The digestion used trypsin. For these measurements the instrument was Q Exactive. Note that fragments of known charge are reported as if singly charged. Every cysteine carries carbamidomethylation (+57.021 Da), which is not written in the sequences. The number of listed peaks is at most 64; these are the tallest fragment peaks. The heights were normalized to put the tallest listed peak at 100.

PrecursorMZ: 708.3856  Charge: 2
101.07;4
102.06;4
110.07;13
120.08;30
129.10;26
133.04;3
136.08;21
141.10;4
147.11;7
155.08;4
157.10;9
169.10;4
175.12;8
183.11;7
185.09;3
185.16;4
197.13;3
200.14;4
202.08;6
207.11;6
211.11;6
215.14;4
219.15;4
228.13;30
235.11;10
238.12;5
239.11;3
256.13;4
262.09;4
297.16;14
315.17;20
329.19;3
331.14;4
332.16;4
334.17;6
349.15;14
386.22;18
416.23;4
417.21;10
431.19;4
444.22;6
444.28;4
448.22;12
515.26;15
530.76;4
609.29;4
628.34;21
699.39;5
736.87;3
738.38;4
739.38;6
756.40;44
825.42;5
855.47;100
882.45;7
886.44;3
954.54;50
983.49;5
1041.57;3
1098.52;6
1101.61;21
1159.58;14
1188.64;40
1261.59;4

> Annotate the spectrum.
101.07  imm(Q)
102.06  imm(E)
120.08  imm(F)
155.08  int. GP
175.12  y1
200.14  a2
202.08  int. NS
207.11  int. SF-CO
211.11  b2-NH3
228.13  b2
235.11  int. SF
297.16  b3-H2O
315.17  b3
329.19  y3
331.14  int. NSF-H2O
334.17  int. SFV
349.15  int. NSF
386.22  y4
444.22  b4-H2O
448.22  int. NSFV
515.26  y5
628.34  y6
738.38  y7-H2O
756.40  y7
855.47  y8
954.54  y9
1101.61  y10
1188.64  y11

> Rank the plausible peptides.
{"INSFVVQIEGGPR": "near certain"}

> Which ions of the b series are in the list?
b2 and b3.

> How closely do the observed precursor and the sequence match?
Using the theoretical m/z of 708.3857, one obtains an error of -0.2 ppm.